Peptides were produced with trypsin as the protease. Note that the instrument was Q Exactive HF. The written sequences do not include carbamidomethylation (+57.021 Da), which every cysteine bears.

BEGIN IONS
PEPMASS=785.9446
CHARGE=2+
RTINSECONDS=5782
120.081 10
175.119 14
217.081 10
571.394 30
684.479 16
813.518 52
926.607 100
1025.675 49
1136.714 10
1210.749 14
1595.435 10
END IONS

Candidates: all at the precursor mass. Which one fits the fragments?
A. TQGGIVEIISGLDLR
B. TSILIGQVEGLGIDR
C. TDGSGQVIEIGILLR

C
b and y ions matched: 1 for A, 1 for B and 8 for C.

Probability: 0.99
Peaks accounted for: 175.119 y1 | 217.081 b2 | 571.394 y5 | 684.479 y6 | 813.518 y7 | 926.607 y8 | 1025.675 y9 | 1136.714 y10-NH3 | 1210.749 y11